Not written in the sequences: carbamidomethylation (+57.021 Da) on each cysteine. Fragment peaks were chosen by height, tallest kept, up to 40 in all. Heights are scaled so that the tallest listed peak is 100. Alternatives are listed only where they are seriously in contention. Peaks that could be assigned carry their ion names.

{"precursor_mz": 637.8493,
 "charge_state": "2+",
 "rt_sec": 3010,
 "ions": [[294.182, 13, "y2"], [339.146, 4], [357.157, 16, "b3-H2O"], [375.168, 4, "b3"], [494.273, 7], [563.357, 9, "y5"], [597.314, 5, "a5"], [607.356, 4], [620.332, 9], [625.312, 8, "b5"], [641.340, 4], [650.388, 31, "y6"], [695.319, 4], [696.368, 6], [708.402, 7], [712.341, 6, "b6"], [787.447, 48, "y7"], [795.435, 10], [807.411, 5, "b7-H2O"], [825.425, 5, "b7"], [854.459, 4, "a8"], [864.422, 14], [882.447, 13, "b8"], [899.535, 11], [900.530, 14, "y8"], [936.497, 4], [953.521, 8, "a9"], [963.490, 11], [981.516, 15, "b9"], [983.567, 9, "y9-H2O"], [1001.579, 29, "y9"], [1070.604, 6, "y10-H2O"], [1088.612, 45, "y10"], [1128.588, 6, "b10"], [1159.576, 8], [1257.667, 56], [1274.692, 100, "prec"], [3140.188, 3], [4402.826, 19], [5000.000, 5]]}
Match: WSTLHSLGVFK
Assignment confidence: 0.99
PTMs: none | Elemental formula: C61H91N15O15 | Monoisotopic mass: 1273.6819 Da | Precursor error: +1.7 ppm | Share of listed intensity explained: 68% | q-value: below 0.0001 | Protein: Vitellogenin domain-containing protein (EDS130_LOCUS8347, A0A813XL42) | Residues: 1643-1653 | Observed mass: 1273.684 Da

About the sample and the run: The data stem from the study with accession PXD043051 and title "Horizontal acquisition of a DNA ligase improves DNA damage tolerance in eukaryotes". Sampled organism(s): Adineta vaga. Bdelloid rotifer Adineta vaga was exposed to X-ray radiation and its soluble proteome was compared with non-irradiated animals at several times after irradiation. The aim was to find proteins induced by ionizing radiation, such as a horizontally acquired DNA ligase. Experimental condition: material: whole animal soluble protein extract. Cleavage enzyme: trypsin. The instrument used was timsTOF Pro.